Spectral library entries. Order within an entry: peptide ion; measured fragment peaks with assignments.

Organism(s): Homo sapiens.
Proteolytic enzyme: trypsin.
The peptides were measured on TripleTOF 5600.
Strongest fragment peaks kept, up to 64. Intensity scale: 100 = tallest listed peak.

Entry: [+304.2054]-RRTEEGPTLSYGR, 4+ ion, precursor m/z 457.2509
[
> 110.073: 44
> 136.077: 28 "imm. Y"
> 143.105: 34
> 147.107: 22
> 153.109: 22
> 157.102: 15
> 158.088: 42
> 159.103: 22
> 162.097: 15
> 163.106: 31
> 175.120: 39 "y(1)"
> 197.114: 15
> 201.184: 72
> 203.186: 29
> 205.189: 15
> 215.116: 31 "y(2)-NH3"
> 219.195: 44
> 221.097: 13
> 223.106: 31
> 232.141: 33 "y(2)"
> 305.213: 15 "intact tag"
> 312.177: 13
> 322.229: 13
> 323.224: 13
> 345.194: 13 "b(6)+++"
> 360.253: 13
> 377.550: 13 "b(7)+++"
> 378.179: 15 "y(3)-NH3"
> 395.200: 32 "y(3)"
> 418.310: 12
> 424.255: 14 "b(4)++"
> 451.323: 26
> 480.266: 11 "b(5)-NH3++"
> 482.233: 100 "y(4)"
> 508.773: 14 "b(6)-NH3++"
> 517.291: 24 "b(6)++"
> 519.313: 9
> 585.812: 11
> 594.312: 9
> 595.315: 15 "y(5)"
> 599.320: 8
> 606.793: 7
> 616.341: 15 "b(8)++"
> 658.890: 7
> 659.377: 7
> 688.347: 7
> 696.372: 9 "y(6)"
> 698.370: 7
> 761.435: 4
> 802.442: 4
> 828.420: 4
> 831.419: 4
> 833.460: 5
> 842.422: 5
> 908.545: 4
> 1006.574: 4
> 1016.597: 7
> 1022.479: 2
> 1022.528: 3
> 1203.688: 11
> 1213.646: 22 "b(8)-H2O"
> 1307.623: 2
> 1373.717: 2
> 1485.941: 2
]
Confidence: very high, 99%

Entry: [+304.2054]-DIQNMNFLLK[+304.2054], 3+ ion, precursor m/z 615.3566
[
> 141.094: 14
> 143.105: 29
> 145.107: 41
> 193.063: 19
> 201.182: 31
> 215.124: 14
> 219.192: 22
> 234.132: 12
> 255.148: 48
> 262.120: 10
> 272.173: 22
> 305.213: 24 "intact tag"
> 388.274: 15
> 397.158: 67
> 420.245: 91 "b(1)"
> 450.315: 14
> 451.319: 100 "y(1)"
> 533.312: 19
> 538.359: 17
> 563.400: 12
> 564.407: 39 "y(2)"
> 584.283: 13
> 598.328: 7
> 618.345: 7
> 661.377: 22 "b(3)"
> 662.398: 9
> 677.484: 7 "y(3)"
> 707.411: 7
> 775.426: 33 "b(4)"
> 776.464: 12
> 824.537: 12
> 825.598: 5
> 852.497: 5
> 861.514: 5
> 903.542: 5
> 906.473: 10 "b(5)"
> 938.606: 7 "y(5)"
> 992.517: 5 "a(6)"
> 1003.462: 5 "b(6)-NH3"
> 1011.557: 5
> 1020.505: 22 "b(6)"
> 1021.469: 5
> 1021.581: 3
> 1022.443: 5
> 1038.547: 5
> 1122.566: 5
> 1139.582: 7
> 1343.814: 2
> 1362.666: 2
> 1383.711: 2
> 1387.715: 2
> 1511.811: 2
> 1540.662: 3
]
Confidence: very high, 99%

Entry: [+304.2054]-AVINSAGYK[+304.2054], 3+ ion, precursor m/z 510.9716
[
> 131.083: 5
> 136.076: 36 "imm. Y"
> 141.094: 11
> 143.102: 21
> 145.105: 23
> 147.108: 15
> 158.088: 9
> 159.096: 14
> 160.089: 6
> 161.112: 5
> 162.094: 8
> 163.109: 8
> 175.116: 13
> 184.071: 10 "internal-NS-H2O"
> 193.098: 9
> 201.182: 63
> 202.080: 10 "internal-NS"
> 203.184: 21
> 205.191: 14
> 215.120: 6
> 219.191: 24
> 221.195: 10
> 223.200: 5
> 228.134: 7 "internal-IN"
> 229.125: 5
> 255.098: 6
> 297.158: 5
> 304.224: 7
> 305.210: 14
> 305.211: 7 "intact tag"
> 374.236: 7
> 375.249: 8
> 376.245: 73 "b(1)"
> 404.275: 5
> 419.253: 16
> 434.251: 11
> 447.323: 15 "a(2)"
> 451.317: 100 "y(1)"
> 475.317: 100 "b(2)"
> 490.300: 6
> 508.338: 8
> 548.365: 6
> 549.280: 18
> 562.353: 5
> 582.352: 13
> 587.373: 5
> 588.397: 33 "b(3)"
> 592.322: 7
> 614.385: 9 "y(2)"
> 618.354: 5
> 653.376: 7
> 654.347: 9
> 662.348: 9
> 671.402: 35 "y(3)"
> 691.386: 5
> 702.454: 13 "b(4)"
> 716.393: 7
> 717.413: 9
> 771.452: 10
> 771.456: 7 "b(5)-H2O"
> 777.401: 6
> 789.477: 8 "b(5)"
> 860.441: 7
> 1021.606: 23
]
Confidence: high, 90%